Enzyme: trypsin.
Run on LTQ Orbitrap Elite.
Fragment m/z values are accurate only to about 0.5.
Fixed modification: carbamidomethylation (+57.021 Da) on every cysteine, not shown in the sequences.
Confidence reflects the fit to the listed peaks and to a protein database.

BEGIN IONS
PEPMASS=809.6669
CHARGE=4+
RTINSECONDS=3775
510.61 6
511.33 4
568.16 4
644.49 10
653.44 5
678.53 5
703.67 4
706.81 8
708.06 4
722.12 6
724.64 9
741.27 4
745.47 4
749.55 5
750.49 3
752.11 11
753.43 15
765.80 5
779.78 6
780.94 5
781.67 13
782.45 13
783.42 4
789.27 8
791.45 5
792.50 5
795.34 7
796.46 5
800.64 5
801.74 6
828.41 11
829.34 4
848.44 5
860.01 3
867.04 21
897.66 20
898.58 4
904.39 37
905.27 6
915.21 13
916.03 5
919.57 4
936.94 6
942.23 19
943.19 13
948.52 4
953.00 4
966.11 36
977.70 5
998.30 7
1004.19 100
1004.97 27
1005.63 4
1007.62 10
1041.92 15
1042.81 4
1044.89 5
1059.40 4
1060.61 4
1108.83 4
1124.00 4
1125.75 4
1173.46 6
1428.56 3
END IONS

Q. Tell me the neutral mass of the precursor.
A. A neutral mass of 3234.638 Da follows from (m/z − 1.00728) × 4.

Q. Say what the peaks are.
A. 644.49 (y16+++ or b12-H2O++), 828.41 (y21+++), 897.66 (y15++), 904.39 (y23+++), 915.21 (b24+++), 942.23 (y24+++), 966.11 (y16++), 1004.19 (y26+++), 1041.92 (y27+++ or b19-H2O++)

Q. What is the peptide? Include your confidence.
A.
* LLDALLDHVESVHGEELTEDQLRELYAK (confidence 0.99)

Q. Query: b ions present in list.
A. b24.

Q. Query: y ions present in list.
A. y15, y16, y21, y23, y24 and y26.

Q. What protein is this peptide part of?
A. RNA-editing complex protein MP81 (25N14.30, Q586L9), residues 530 to 557.

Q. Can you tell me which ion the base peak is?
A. m/z 1004.19 represents y26+++, namely the last 26 residues (DALLDHVESVHGEELTEDQLRELYAK), charge 3+.